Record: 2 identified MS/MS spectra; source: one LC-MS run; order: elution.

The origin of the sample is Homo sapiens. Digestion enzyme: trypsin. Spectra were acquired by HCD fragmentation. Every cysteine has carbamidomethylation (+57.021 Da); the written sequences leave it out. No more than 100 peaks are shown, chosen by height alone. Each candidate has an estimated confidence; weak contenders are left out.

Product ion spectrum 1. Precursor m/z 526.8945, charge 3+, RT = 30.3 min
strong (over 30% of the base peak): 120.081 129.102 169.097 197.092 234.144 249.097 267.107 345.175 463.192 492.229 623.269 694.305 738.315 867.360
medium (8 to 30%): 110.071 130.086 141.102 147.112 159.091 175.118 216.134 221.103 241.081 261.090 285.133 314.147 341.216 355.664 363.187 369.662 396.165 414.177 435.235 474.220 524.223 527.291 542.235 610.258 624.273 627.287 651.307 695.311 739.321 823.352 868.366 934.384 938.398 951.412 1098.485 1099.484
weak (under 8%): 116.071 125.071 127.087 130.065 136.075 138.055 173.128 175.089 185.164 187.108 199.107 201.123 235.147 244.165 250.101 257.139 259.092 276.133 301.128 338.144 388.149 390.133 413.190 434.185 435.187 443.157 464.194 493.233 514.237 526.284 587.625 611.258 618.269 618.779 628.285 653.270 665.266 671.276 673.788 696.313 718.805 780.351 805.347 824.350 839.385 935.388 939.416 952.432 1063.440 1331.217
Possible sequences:
1. [+42.0106]-TAEHFQEAMEESK: secure
Peaks accounted for: imm. H = 110.07 | a1 = 116.07 | imm. F = 120.08 | y1-H2O = 129.10 | y1-NH3 = 130.09 | y1 = 147.11 | a2 = 187.11 | b2-H2O = 197.09 | y2-H2O = 216.13 | y2 = 234.14 | y2 M+1 = 235.15 | EE-H2O internal = 241.08 | EH-H2O internal = 249.10 | EH-H2O internal M+1 = 250.10 | HF-CO internal = 257.14 | EE internal = 259.09 | ME internal = 261.09 | EH internal = 267.11 | FQ internal = 276.13 | HF internal = 285.13 | AEH internal = 338.14 | y3-H2O = 345.18 | y3 = 363.19 | b6-H2O++ = 369.66 | MEE internal = 390.13 | EHF-H2O internal = 396.17 | HFQ internal = 413.19 | EHF internal = 414.18 | b7-H2O++ = 434.19 | b4-H2O = 463.19 | b4-H2O M+1 = 464.19 | y4-H2O = 474.22 | y4 = 492.23 | y4 M+1 = 493.23 | EHFQ internal = 542.24 | b5-H2O = 610.26 | b5-H2O M+1 = 611.26 | y10++ = 618.27 | y5 = 623.27 | y5 M+1 = 624.27 | y11-H2O++ = 673.79 | y6 = 694.31 | y6 M+1 = 695.31 | y6 M+2 = 696.31 | b6-H2O = 738.32 | b6-H2O M+1 = 739.32 | y7 = 823.35 | y7 M+1 = 824.35 | b7-H2O = 867.36 | b7-H2O M+1 = 868.37 | y8-NH3 = 934.38 | y8-NH3 M+1 = 935.39 | b8-H2O = 938.40 | y8 = 951.41 | y9 = 1098.49 | y9 M+1 = 1099.48

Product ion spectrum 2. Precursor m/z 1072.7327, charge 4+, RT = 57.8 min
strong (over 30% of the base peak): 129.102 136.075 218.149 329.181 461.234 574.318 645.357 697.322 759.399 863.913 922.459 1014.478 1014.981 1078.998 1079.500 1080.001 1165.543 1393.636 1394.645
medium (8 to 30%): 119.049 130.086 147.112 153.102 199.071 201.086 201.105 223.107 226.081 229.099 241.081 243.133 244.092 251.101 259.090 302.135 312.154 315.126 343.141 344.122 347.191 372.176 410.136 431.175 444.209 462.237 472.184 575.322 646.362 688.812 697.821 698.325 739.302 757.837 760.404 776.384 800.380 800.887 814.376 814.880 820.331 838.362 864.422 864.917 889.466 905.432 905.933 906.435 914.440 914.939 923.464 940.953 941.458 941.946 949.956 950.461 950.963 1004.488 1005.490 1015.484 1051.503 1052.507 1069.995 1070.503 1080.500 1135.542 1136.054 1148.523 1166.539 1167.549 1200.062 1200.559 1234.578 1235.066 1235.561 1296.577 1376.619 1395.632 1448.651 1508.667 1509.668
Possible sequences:
1. KEFEELIDSNHDGIVTAEELESYMDPMNEYNALNEAK: secure
Peaks accounted for: y1-H2O = 129.10 | y1-NH3 = 130.09 | imm. Y = 136.08 | y1 = 147.11 | AE internal = 201.09 | PM-CO internal = 201.11 | y2 = 218.15 | SY-CO internal = 223.11 | NE-H2O internal = 226.08 | PM internal = 229.10 | EE-H2O internal = 241.08 | EL internal = 243.13 | NE internal = 244.09 | SY internal = 251.10 | EE internal = 259.09 | TAE internal = 302.14 | y3-H2O = 329.18 | PMN internal = 343.14 | y3 = 347.19 | EEL internal = 372.18 | YMD internal = 410.14 | TAEE internal = 431.18 | y4-NH3 = 444.21 | y4 = 461.23 | YNAL internal = 462.24 | PMNE internal = 472.18 | y5 = 574.32 | y5 M+1 = 575.32 | y6 = 645.36 | y6 M+1 = 646.36 | y12-NH3++ = 688.81 | y12++ = 697.32 | y12++ M+1 = 697.82 | y12++ M+2 = 698.33 | b13++ = 757.84 | y7 = 759.40 | y7 M+1 = 760.40 | b6 = 776.38 | b21+++ = 800.38 | b14++ = 814.38 | b14++ M+1 = 814.88 | b15++ = 863.91 | b7 = 889.47 | y8-NH3 = 905.43 | y8-NH3 M+1 = 906.44 | b16++ = 914.44 | b16++ M+1 = 914.94 | y8 = 922.46 | y8 M+1 = 923.46 | b17-H2O++ = 940.95 | b17-H2O++ M+1 = 941.46 | b17++ = 949.96 | b17++ M+1 = 950.46 | b17++ M+2 = 950.96 | b8 = 1004.49 | b8 M+1 = 1005.49 | b18++ = 1014.48 | b18++ M+1 = 1014.98 | b18++ M+2 = 1015.48 | y9 = 1051.50 | y9 M+1 = 1052.51 | b19-H2O++ = 1070.00 | b19-H2O++ M+1 = 1070.50 | b19++ = 1079.00 | b19++ M+1 = 1079.50 | b19++ M+2 = 1080.00 | b19++ M+3 = 1080.50 | b20++ = 1135.54 | b20++ M+1 = 1136.05 | y10-NH3 = 1148.52 | y10 = 1165.54 | y10 M+1 = 1166.54 | y10 M+2 = 1167.55 | b21++ = 1200.06 | b21++ M+1 = 1200.56 | b22-H2O++ = 1234.58 | y11 = 1296.58 | y12-NH3 = 1376.62 | y12 = 1393.64 | y12 M+1 = 1394.65 | y13 = 1508.67 | y13 M+1 = 1509.67